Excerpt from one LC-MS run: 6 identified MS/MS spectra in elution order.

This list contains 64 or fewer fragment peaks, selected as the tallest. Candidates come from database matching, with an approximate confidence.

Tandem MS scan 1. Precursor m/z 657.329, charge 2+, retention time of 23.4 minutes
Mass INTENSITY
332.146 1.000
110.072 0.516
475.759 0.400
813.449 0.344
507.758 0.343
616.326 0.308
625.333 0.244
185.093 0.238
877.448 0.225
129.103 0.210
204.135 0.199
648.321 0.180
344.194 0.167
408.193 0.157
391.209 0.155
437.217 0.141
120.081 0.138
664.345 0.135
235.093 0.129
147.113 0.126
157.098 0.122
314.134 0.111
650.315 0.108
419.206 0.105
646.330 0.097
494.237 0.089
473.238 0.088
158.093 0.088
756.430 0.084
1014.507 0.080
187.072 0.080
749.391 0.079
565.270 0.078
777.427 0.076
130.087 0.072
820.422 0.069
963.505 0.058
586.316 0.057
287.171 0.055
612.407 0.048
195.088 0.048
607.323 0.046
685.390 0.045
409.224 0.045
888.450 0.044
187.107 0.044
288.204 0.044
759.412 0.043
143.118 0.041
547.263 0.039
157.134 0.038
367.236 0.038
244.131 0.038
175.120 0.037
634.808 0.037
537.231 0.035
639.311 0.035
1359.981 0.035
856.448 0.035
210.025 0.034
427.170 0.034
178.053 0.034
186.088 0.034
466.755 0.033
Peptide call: EGIHGAVLEGM[Oxidation]GK (very high)
Fragment matches: 110.07: Imm-H, 129.10: y1-18, 130.09: y1-17, 147.11: y1, 187.07: b2, 187.11: y2-17, 195.09: int. HG, 204.14: y2, 287.17: y3-64, 344.19: y4-64, 408.19: y4, 409.22: a4, 419.21: b4-18, 437.22: b4, 473.24: b10-18^2, 475.76: y10-64^2, 494.24: b5, 507.76: y10^2, 537.23: y5, 547.26: b6-18, 565.27: b6, 625.33: precursor-64^2, 646.33: b7-18, 648.32: precursor-18^2, 650.32: y6, 664.35: b7, 685.39: y7-64, 749.39: y7, 756.43: y8-64, 759.41: b8-18, 777.43: b8, 813.45: y9-64, 820.42: y8, 877.45: y9, 888.45: b9-18, 963.51: b10, 1014.51: y10

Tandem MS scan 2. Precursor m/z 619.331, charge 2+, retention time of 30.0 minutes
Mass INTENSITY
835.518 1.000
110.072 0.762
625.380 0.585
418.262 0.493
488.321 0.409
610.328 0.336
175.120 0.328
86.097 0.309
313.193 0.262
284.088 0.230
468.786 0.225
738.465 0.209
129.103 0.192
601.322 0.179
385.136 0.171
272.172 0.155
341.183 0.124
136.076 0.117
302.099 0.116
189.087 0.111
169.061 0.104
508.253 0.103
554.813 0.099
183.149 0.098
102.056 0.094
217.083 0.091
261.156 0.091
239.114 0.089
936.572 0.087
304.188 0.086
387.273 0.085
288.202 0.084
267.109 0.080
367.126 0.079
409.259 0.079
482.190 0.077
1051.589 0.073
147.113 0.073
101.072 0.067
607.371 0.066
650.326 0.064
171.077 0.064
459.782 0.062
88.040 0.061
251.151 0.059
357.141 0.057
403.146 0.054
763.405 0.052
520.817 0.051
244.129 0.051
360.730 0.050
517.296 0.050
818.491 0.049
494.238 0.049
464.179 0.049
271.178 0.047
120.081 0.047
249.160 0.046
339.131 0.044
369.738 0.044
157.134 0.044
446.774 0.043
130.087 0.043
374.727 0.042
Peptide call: EGDTPLHTVIR (very high)
Fragment matches: 86.10: Imm-L/I, 88.04: Imm-D, 102.06: a1, 110.07: Imm-H, 169.06: b2-18, 175.12: y1, 189.09: int. DT-28, 217.08: int. DT, 239.11: int. HT, 251.15: int. LH, 271.18: y2-17, 284.09: b3-18, 288.20: y2, 302.10: b3, 304.19: y5-18^2, 313.19: y5^2, 360.73: y6-18^2, 369.74: y6^2, 385.14: b4-18, 387.27: y3, 403.15: b4, 409.26: y7-18^2, 418.26: y7^2, 459.78: y8-18^2, 468.79: y8^2, 482.19: b5-18, 488.32: y4, 517.30: y9-18^2, 554.81: y10^2, 607.37: y5-18, 610.33: precursor-18^2, 625.38: y5, 738.47: y6, 818.49: y7-17, 835.52: y7, 936.57: y8, 1051.59: y9

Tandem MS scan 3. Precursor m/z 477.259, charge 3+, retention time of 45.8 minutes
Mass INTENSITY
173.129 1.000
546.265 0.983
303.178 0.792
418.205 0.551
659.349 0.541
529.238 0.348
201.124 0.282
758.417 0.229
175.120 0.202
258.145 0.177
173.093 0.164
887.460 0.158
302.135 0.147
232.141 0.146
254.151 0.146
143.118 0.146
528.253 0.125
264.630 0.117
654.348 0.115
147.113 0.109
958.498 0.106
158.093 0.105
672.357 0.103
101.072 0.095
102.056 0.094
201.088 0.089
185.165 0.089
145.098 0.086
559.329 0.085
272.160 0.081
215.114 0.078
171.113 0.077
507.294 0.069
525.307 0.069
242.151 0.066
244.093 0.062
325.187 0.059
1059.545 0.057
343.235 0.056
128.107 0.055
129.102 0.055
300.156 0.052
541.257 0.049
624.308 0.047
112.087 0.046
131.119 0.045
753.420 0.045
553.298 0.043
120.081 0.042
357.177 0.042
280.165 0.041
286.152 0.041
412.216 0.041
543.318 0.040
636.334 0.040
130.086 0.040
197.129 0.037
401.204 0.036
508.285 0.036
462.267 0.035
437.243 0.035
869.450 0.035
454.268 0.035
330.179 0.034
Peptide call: SLGLTAEVIQDAGR (very high)
Fragment matches: 101.07: Imm-Q, 102.06: Imm-E, 112.09: Imm-R-17, 143.12: int. LG-28, 145.10: int. TA-28, 158.09: y1-17, 171.11: int. LG, 173.09: int. TA, 173.13: a2, 175.12: y1, 201.09: int. AE, 201.12: b2, 215.11: y2-17, 232.14: y2, 242.15: int. IQ, 244.09: int. QD, 254.15: int. GLT-18, 258.15: b3, 264.63: y5-18^2, 272.16: int. GLT, 286.15: y3-17, 300.16: int. AEV, 302.14: int. TAE, 303.18: y3, 330.18: y6^2, 357.18: int. IQD, 401.20: int. TAEV, 418.21: y4, 454.27: b5-18, 525.31: b6-18, 528.25: y5-18, 529.24: y5-17, 543.32: b6, 546.27: y5, 654.35: b7-18, 659.35: y6, 672.36: b7, 753.42: b8-18, 758.42: y7, 869.45: y8-18, 887.46: y8, 958.50: y9, 1059.55: y10

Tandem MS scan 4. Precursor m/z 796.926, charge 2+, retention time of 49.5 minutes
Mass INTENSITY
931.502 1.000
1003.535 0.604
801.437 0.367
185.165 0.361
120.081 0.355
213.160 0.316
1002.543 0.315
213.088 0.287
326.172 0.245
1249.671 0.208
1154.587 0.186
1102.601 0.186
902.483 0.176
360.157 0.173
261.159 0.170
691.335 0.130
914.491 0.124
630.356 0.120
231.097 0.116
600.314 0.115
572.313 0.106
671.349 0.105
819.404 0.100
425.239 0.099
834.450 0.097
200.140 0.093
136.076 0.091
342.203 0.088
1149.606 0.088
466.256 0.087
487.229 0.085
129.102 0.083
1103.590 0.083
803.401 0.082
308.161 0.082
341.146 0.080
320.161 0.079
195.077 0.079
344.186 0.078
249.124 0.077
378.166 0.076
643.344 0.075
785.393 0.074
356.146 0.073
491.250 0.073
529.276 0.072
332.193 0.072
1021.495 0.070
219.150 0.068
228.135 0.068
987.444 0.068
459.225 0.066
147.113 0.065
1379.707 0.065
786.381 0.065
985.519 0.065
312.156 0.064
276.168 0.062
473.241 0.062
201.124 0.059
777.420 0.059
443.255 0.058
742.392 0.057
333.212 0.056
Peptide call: ETIFVTTPEELSVK (very high)
Fragment matches: 120.08: Imm-F, 129.10: y1-18, 147.11: y1, 213.09: b2-18, 231.10: b2, 326.17: b3-18, 333.21: y3, 344.19: b3, 356.15: int. PEE, 473.24: b4-18, 491.25: b4, 572.31: b5-18, 801.44: y7, 902.48: y8, 985.52: y9-18, 1003.54: y9, 1102.60: y10, 1249.67: y11

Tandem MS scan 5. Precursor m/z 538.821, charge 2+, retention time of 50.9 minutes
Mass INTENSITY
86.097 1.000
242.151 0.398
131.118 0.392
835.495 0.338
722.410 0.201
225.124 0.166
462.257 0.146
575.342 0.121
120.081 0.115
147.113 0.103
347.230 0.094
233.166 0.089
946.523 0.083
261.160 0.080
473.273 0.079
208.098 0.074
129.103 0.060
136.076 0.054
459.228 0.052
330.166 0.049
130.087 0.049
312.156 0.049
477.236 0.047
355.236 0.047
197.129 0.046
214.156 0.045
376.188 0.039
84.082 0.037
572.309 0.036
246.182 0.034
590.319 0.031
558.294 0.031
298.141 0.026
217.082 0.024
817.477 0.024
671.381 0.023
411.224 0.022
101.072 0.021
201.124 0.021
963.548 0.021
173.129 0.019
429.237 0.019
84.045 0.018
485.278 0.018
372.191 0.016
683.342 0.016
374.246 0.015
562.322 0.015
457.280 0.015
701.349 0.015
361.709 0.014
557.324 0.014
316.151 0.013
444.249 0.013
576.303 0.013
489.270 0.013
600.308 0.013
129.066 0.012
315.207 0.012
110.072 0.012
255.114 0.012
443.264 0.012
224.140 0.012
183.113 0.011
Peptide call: LQLFIDTVK (very high)
Fragment matches: 84.05: Imm-Q-17, 84.08: Imm-K-17, 86.10: Imm-L/I, 101.07: Imm-Q, 120.08: Imm-F, 129.10: y1-18, 130.09: y1-17, 147.11: y1, 173.13: int. TV-28, 183.11: int. TV-18, 201.12: int. TV, 214.16: a2, 217.08: int. DT, 224.14: b2-18, 225.12: b2-17, 233.17: int. LF-28, 242.15: b2, 246.18: y2, 261.16: int. LF, 298.14: int. DTV-18, 312.16: int. IDT-18, 316.15: int. DTV, 330.17: int. IDT, 347.23: y3, 355.24: b3, 361.71: y6^2, 374.25: int. LFI, 376.19: int. FID, 429.24: int. IDTV, 444.25: y4-18, 462.26: y4, 473.27: y8-18^2, 477.24: int. FIDT, 485.28: b4-17, 489.27: int. LFID, 575.34: y5, 722.41: y6, 817.48: y7-18, 835.50: y7, 946.52: y8-17, 963.55: y8

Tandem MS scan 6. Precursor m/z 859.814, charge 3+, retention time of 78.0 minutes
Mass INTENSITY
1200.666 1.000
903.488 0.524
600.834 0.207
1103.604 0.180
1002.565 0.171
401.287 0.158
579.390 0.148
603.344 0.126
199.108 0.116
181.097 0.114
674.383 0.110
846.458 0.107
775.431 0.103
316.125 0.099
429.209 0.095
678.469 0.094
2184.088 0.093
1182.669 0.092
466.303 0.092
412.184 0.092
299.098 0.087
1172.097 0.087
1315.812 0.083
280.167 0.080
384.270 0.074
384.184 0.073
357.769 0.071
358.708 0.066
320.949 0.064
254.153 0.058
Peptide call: SNGGIPAIIAIVDGVPTVGATASDILR (high)
Fragment matches: 181.10: int. PT-18, 199.11: int. PT, 299.10: b4-17, 316.13: b4, 401.29: y3, 412.18: b5-17, 429.21: b5, 466.30: int. PAIIA, 579.39: int. PAIIAI, 600.83: y12^2, 603.34: y5, 674.38: y6, 775.43: y7, 903.49: y9, 1002.57: y10, 1103.60: y11, 1200.67: y12

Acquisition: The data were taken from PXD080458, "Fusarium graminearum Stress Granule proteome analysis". Sample: Fusarium graminearum. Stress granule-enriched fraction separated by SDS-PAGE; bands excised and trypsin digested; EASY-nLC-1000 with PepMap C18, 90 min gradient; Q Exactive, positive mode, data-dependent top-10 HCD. Conditions of this sample: extract: stress granule-enriched fraction. Enzyme: trypsin. Mass spectrometer: Q Exactive.